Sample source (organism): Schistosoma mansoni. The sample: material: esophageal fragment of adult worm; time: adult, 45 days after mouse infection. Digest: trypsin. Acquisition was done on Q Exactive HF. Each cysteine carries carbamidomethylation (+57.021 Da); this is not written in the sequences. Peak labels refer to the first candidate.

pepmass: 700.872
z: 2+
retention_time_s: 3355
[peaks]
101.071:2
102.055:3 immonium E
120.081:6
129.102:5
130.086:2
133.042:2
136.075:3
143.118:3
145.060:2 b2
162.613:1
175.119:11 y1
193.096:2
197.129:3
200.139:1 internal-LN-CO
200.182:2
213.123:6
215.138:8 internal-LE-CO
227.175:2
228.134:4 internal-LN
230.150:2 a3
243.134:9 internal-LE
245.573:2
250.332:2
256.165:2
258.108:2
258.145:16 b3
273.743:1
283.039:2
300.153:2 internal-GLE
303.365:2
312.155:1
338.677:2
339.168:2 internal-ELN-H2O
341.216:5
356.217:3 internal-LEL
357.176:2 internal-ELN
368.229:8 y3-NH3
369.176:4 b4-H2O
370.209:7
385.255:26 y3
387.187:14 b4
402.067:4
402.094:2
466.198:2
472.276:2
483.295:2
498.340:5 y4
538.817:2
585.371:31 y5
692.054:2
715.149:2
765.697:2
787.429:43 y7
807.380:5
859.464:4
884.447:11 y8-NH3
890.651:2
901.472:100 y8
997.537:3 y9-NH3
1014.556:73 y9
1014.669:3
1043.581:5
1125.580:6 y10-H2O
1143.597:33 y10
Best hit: SGLELNSDSLPIR, 0.99
Elemental formula: C59H101N17O22
Calculated monoisotopic mass: 1399.7307 Da
Explained intensity: 80%
Source protein: Eukaryotic translation initiation factor 2 subunit 1 (Q95W35)
Position in protein: 212-224
Neutral mass: 1399.729 Da
Order not shown by the fragments: S1-G2, S7-D8, P11-I12